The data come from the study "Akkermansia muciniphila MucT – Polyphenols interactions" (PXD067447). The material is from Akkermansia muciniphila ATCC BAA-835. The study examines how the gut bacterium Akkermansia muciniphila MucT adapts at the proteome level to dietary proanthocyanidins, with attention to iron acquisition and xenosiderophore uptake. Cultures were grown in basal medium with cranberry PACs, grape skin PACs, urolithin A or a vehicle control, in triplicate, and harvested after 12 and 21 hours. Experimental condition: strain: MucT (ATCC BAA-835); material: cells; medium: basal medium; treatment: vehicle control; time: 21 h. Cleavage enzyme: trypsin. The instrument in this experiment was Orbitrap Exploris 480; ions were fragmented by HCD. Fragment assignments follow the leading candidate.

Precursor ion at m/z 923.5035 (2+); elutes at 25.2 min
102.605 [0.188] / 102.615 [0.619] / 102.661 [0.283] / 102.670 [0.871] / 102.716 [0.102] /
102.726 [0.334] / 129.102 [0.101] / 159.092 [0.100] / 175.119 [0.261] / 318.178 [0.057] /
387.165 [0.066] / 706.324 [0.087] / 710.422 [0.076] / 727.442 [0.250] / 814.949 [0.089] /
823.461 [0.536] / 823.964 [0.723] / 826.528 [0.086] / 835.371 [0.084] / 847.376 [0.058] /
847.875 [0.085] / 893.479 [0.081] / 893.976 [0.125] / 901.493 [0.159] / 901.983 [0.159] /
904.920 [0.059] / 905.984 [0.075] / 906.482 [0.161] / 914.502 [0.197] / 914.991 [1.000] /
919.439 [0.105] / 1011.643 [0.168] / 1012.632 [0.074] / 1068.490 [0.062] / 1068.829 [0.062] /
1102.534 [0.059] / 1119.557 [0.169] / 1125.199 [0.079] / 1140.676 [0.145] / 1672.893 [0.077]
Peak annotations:
m/z 914.991: precursor-NH3²⁺
m/z 823.964: y13²⁺ isotope
m/z 823.461: y13²⁺
m/z 175.119: y1
m/z 727.442: y6
m/z 914.502: precursor-H2O²⁺
m/z 1119.557: b9
m/z 1011.643: y9
m/z 1140.676: y10
m/z 159.092: immonium W
m/z 814.949: y13-NH3²⁺
m/z 706.324: b5
m/z 826.528: y7
m/z 835.371: b6
m/z 710.422: y6-NH3
m/z 387.165: b3
m/z 1102.534: b9-NH3
Peptide call: AEWYREGKVPLQTLR
Confidence in the match: near certain
Molecular formula: C84H132N24O23
Theoretical neutral mass: 1844.9897 Da
Error: +1.5 ppm
Explained intensity: 51%
Organism: Akkermansia muciniphila
Stretches of unproven order: A1-E2, Y4-R5, G7-K8, P10-L14